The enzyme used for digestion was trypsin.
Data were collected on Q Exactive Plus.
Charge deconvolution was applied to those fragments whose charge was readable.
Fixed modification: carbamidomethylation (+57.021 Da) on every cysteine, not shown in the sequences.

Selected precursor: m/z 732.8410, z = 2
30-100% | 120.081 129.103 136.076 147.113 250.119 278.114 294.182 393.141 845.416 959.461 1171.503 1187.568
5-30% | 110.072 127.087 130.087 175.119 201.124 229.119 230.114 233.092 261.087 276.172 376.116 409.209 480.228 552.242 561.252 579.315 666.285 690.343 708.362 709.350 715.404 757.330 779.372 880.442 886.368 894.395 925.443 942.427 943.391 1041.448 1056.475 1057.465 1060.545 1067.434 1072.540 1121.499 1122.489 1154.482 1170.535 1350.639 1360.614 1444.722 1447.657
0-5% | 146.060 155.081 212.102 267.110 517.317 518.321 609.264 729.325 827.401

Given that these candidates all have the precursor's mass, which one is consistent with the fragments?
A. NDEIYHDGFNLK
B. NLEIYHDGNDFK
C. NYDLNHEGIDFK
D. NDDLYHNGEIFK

Result: C, NYDLNHEGIDFK.

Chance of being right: 0.99
What each peak is: 110.072 is Imm-H, 120.081 is Imm-F, 129.103 is y1-H2O+, 130.087 is y1-NH3+, 136.076 is Imm-Y, 147.113 is y1+, 201.124 is int. DL-CO, 229.119 is int. DL, 250.119 is a2+, 261.087 is b2-NH3+, 267.110 is int. HE, 276.172 is y2-H2O+, 278.114 is b2+, 294.182 is y2+, 376.116 is b3-NH3+, 393.141 is b3+, 409.209 is y3+, 579.315 is y5+, 690.343 is y6-H2O+, 708.362 is y6+, 757.330 is b6+, 827.401 is y7-H2O+, 845.416 is y7+, 886.368 is b7+, 942.427 is y8-NH3+, 943.391 is b8+, 959.461 is y8+, 1056.475 is b9+, 1072.540 is y9+, 1154.482 is b10-NH3+, 1170.535 is y10-NH3+, 1171.503 is b10+, 1187.568 is y10+, 1350.639 is y11+